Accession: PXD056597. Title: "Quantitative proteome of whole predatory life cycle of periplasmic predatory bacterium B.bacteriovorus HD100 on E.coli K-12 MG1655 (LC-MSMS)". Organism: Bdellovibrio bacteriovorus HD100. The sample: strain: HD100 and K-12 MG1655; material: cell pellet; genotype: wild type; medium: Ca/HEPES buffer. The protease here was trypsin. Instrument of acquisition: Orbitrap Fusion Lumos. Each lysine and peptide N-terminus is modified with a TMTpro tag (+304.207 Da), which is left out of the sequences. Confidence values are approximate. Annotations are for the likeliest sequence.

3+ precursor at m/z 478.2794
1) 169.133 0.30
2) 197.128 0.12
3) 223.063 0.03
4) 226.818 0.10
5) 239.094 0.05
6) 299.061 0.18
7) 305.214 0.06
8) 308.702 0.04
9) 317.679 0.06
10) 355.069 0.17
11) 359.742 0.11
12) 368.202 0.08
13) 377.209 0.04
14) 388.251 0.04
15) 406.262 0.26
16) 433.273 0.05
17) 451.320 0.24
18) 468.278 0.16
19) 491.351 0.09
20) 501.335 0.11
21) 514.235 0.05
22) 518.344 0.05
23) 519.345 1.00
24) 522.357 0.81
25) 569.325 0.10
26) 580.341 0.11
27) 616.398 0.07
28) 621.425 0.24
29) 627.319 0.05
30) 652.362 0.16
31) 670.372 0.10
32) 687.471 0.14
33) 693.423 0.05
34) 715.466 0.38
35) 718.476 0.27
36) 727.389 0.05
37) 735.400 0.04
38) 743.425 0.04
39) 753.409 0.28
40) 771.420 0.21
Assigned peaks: b_3 at 580.341 | cleaved tag at 305.214 | b_4 at 693.423 | y_4 at 514.235 | y_5 at 627.319 | b_2 at 433.273
Peptide: GAFLLISHDR, probable, 90%
PTMs: only the fixed ones; Calculated monoisotopic mass: 1431.8159 Da; Share of listed intensity explained: 6%; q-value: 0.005; Protein match: ABC transporter, ATP-binding protein (Bd3566, Q6MHH8); Residues: 180-189; Species: Bdellovibrio bacteriovorus; Stretches of unproven order: G1-A2, S7-R10